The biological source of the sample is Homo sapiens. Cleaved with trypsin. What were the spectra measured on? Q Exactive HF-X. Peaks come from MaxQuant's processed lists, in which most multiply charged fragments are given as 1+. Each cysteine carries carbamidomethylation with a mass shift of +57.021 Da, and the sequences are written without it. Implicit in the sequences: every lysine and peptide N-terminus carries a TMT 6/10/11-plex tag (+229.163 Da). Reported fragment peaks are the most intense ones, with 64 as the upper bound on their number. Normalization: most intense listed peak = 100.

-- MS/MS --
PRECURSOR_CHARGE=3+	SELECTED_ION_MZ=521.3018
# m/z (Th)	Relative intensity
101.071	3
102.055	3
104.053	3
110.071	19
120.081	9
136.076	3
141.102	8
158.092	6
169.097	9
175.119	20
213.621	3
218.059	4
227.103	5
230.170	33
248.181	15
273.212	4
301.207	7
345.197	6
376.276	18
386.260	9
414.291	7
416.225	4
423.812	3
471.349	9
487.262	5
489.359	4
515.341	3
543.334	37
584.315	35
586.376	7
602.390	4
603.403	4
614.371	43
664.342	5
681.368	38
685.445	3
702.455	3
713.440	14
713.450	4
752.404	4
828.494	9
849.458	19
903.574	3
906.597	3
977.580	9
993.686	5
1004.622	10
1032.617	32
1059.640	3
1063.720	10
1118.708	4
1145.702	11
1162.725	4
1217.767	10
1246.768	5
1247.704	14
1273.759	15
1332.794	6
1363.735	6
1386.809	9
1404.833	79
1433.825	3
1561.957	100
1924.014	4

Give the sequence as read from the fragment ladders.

Charge 3+ and m/z 521.3018 put the neutral mass of the precursor at 1560.884 Da.

y series read C-terminus first; origin at water plus a proton (19.018):
y1 175.119: +156.101 = R
y? 416.225: +241.106 = a gap that this step does not resolve
y? 487.262: +71.037 = A
y? 584.315: +97.053 = P
y? 681.368: +97.053 = P
y? 752.404: +71.036 = A
y? 849.458: +97.054 = P
How far from the last y ion to MH+? 712.43 = a gap that this step does not resolve

b ladder, read from the N-terminal end, beginning with a proton (1.007):
b1 301.207: +300.200 = A with the terminal +229.16
b2 414.291: +113.084 = L/I
b3 543.334: +129.043 = E
b4 614.371: +71.037 = A
b5 713.440: +99.069 = V

From these steps alone: ALEAVPAPPA[241.106]R. L stands for leucine or isoleucine, which have the same mass.

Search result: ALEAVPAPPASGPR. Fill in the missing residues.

Gap 241.106 -> SGP (241.106)
The peptide's calculated mass is 1560.883 Da.

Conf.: almost certain
Matched peaks:
m/z 175.119: y1
m/z 416.225: y4
m/z 487.262: y5
m/z 584.315: y6
m/z 681.368: y7
m/z 752.404: y8
m/z 849.458: y9
m/z 301.207: b1
m/z 414.291: b2
m/z 543.334: b3
m/z 614.371: b4
m/z 713.440: b5
m/z 158.092: y1-17
m/z 664.342: y7-17
m/z 273.212: a1
m/z 515.341: a3
m/z 586.376: a4
m/z 685.445: a5
m/z 102.055: immonium E
m/z 230.170: whole tag